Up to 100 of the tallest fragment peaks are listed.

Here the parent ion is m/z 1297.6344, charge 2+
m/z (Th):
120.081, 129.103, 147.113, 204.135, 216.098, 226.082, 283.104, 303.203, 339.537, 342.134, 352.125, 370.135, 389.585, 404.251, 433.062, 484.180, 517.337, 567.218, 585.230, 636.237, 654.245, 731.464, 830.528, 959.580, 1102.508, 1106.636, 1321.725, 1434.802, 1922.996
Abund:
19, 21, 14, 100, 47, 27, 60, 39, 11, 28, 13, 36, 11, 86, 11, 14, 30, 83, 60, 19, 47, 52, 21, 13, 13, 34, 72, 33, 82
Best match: AN(-nh3)GGSNTSPEDFLSQFEVTLLTVGK [0.70]
Fragment assignments:
- 120.081: Imm-F
- 129.103: y1-H2O
- 147.113: y1
- 204.135: y2
- 216.098: int NT
- 226.082: b3
- 283.104: b4
- 303.203: y3
- 352.125: b5-H2O
- 370.135: b5
- 404.251: y4
- 484.180: b6
- 517.337: y5
- 567.218: b7-H2O
- 585.230: b7
- 654.245: b8-H2O
- 731.464: y7
- 830.528: y8
- 959.580: y9
- 1106.636: y10
- 1321.725: y12
- 1434.802: y13
- 1922.996: y17

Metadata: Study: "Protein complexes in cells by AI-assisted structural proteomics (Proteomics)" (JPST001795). Sample: Bacillus subtilis subsp. subtilis str. 168. Sample details: strain: 168. Proteolysis was carried out with trypsin. Recorded on Q Exactive.